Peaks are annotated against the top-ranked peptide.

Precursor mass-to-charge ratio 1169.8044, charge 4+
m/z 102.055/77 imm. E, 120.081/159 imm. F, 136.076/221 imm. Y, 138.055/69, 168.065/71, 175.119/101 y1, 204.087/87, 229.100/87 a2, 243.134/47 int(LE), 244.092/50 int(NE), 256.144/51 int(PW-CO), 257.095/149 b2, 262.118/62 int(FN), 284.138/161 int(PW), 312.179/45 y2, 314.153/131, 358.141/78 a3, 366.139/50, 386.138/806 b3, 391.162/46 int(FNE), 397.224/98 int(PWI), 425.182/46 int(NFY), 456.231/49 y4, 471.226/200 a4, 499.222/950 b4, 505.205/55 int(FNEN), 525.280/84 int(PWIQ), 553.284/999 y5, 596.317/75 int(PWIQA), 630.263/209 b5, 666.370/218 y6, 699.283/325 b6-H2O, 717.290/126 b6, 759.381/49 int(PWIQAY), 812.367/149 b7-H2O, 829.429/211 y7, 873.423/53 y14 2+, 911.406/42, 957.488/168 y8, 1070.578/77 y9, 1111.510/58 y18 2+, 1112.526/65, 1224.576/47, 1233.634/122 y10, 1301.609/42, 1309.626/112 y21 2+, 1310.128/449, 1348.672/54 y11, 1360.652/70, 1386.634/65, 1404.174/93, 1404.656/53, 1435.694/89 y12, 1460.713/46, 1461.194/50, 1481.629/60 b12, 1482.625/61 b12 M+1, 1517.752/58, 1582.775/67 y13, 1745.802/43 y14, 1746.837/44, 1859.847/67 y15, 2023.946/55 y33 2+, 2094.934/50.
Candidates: {"C(+39.99)LELMSLFNENFYLLSTPWIQAYNYFSDYLQYLPGSHR": "likely"}

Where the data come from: Derived from Mus musculus. Enzyme used for proteolysis: trypsin.